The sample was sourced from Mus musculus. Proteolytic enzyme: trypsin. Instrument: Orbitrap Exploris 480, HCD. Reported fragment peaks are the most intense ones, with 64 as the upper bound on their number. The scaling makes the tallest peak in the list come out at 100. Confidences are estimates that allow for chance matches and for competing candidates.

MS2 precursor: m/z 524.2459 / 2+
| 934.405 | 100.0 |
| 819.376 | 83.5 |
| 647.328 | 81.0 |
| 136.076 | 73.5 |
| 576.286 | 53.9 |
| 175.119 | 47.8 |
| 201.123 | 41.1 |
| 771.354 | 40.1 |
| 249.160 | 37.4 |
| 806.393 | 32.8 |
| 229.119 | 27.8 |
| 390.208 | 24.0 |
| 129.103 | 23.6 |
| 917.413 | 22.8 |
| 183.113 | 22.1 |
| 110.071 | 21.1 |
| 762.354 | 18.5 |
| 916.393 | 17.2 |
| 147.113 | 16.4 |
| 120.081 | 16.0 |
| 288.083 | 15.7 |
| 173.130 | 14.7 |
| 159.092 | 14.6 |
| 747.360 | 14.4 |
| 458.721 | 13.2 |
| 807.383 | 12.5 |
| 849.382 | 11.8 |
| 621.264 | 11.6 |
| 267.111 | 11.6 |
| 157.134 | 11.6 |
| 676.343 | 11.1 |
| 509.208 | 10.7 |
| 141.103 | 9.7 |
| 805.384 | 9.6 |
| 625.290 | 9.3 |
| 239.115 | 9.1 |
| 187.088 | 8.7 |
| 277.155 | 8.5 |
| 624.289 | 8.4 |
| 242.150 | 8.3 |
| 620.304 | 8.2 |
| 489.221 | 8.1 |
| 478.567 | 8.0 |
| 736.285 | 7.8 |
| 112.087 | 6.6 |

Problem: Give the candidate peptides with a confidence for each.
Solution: LDGDAWTNR
Reliability: 0.99
Next best: n/a

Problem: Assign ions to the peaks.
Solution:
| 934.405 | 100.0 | y8
| 819.376 | 83.5 | y7
| 647.328 | 81.0 | y5
| 136.076 | 73.5 | ?
| 576.286 | 53.9 | y4
| 175.119 | 47.8 | y1
| 201.123 | 41.1 | a2
| 771.354 | 40.1 | ?
| 249.160 | 37.4 | ?
| 806.393 | 32.8 | ?
| 229.119 | 27.8 | b2
| 390.208 | 24.0 | y3
| 129.103 | 23.6 | ?
| 917.413 | 22.8 | ?
| 183.113 | 22.1 | ?
| 110.071 | 21.1 | ?
| 762.354 | 18.5 | y6
| 916.393 | 17.2 | y8-H2O
| 147.113 | 16.4 | ?
| 120.081 | 16.0 | ?
| 288.083 | 15.7 | int. DGD
| 173.130 | 14.7 | ?
| 159.092 | 14.6 | Imm-W
| 747.360 | 14.4 | ?
| 458.721 | 13.2 | ?
| 807.383 | 12.5 | ?
| 849.382 | 11.8 | ?
| 621.264 | 11.6 | ?
| 267.111 | 11.6 | ?
| 157.134 | 11.6 | ?
| 676.343 | 11.1 | ?
| 509.208 | 10.7 | ?
| 141.103 | 9.7 | ?
| 805.384 | 9.6 | ?
| 625.290 | 9.3 | ?
| 239.115 | 9.1 | ?
| 187.088 | 8.7 | ?
| 277.155 | 8.5 | ?
| 624.289 | 8.4 | ?
| 242.150 | 8.3 | ?
| 620.304 | 8.2 | ?
| 489.221 | 8.1 | ?
| 478.567 | 8.0 | ?
| 736.285 | 7.8 | ?
| 112.087 | 6.6 | Imm-R-NH3

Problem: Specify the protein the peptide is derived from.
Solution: Calreticulin (Calr, P14211), residues 28 to 36.

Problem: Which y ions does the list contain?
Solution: y1, y3, y4, y5, y6, y7 and y8.

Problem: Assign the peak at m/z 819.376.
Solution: The signal at m/z 819.376 is annotated y7: the last 7 residues (GDAWTNR), charge 1+.